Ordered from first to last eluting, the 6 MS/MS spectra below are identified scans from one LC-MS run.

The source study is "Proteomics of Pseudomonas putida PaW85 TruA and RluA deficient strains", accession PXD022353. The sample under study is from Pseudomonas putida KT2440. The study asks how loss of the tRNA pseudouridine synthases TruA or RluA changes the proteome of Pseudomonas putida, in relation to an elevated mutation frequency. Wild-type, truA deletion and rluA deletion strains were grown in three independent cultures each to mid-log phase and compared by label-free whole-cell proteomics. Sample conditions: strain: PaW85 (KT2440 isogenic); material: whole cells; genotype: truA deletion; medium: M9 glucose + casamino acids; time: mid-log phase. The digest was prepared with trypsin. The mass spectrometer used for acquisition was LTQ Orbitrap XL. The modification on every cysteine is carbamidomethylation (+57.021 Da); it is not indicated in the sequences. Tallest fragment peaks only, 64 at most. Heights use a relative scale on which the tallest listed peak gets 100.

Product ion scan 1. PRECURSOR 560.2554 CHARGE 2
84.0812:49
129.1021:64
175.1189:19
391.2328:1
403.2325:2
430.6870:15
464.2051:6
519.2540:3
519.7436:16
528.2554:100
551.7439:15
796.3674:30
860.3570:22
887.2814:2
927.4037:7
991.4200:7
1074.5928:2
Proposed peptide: KMSGHM(+15.99)GAER
Assignment confidence: 0.90
Other contenders: none
Marked peaks: y1 (175.1189), y8 (860.3570), y8^2+ (430.6870), y9 (991.4200), y8-CH4SO (796.3674), y9-CH4SO (927.4037), p-CH4SO^2+ (528.2554), p-NH3^2+ (551.7439), imm. K-NH3 (84.0812)

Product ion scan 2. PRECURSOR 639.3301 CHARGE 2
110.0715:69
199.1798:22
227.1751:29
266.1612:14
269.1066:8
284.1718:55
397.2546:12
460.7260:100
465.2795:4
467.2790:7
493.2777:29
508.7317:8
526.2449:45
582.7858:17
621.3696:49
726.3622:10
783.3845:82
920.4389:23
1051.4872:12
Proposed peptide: ILMHGGGAHTAGR
Assignment confidence: 0.90
Other contenders: none
Marked peaks: y8 (726.3622), y9 (783.3845), y10 (920.4389), y10^2+ (460.7260), y11 (1051.4872), y11^2+ (526.2449), y12^2+ (582.7858), b2 (227.1751), a2 (199.1798), int MH (269.1066), imm. H (110.0715)

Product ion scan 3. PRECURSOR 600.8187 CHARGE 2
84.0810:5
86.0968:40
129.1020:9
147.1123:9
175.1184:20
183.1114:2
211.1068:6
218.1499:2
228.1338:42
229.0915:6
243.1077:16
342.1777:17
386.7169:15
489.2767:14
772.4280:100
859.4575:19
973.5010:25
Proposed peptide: LNNSPSVTGGVR
Assignment confidence: 0.90
Other contenders: none
Marked peaks: y1 (175.1184), y5 (489.2767), y8 (772.4280), y8^2+ (386.7169), y9 (859.4575), y10 (973.5010), b2 (228.1338), b3 (342.1777), b2-NH3 (211.1068), int NN (229.0915), imm. L/I (86.0968)

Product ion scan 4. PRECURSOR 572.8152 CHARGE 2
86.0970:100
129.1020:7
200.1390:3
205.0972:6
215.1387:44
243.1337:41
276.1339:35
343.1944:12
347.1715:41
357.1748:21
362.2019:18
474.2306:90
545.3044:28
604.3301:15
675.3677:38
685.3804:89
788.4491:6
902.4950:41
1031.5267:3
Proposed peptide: IENLASEQLK
Assignment confidence: 0.99
Other contenders: none
Marked peaks: y5 (604.3301), y6 (675.3677), y7 (788.4491), y8 (902.4950), y9 (1031.5267), b2 (243.1337), b3 (357.1748), y1-H2O (129.1020), a2 (215.1387), imm. L/I (86.0970)

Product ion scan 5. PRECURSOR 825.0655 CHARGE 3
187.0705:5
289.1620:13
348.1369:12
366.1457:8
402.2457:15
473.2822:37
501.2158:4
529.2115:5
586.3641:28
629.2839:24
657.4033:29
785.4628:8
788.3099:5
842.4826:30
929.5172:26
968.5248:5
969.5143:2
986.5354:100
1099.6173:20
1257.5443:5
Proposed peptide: MSFYMQSLGEEAIGSGQALALNR
Assignment confidence: 0.99
Other contenders: none
Marked peaks: y2 (289.1620), y3 (402.2457), y4 (473.2822), y5 (586.3641), y6 (657.4033), y7 (785.4628), y8 (842.4826), y9 (929.5172), y10 (986.5354), y11 (1099.6173), b3 (366.1457), b4 (529.2115), b6 (788.3099), y10-H2O (968.5248), y10-NH3 (969.5143), b3-H2O (348.1369), a4 (501.2158), int GE (187.0705)

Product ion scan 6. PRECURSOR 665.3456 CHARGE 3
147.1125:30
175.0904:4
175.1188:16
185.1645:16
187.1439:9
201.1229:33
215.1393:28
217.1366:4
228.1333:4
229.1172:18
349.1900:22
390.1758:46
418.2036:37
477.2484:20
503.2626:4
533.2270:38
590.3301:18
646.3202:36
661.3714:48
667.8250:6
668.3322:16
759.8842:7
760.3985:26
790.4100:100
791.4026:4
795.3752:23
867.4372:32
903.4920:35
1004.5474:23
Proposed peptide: FNQIGSLTETLEAIQMAK
Assignment confidence: 0.99
Other contenders: none
Marked peaks: y1 (147.1125), y3 (349.1900), y4 (477.2484), y5 (590.3301), y6 (661.3714), y7 (790.4100), y8 (903.4920), y9 (1004.5474), b3 (390.1758), b4 (503.2626), b7 (760.3985), y2-NH3 (201.1229), int LT-CO (187.1439), int LT (215.1393)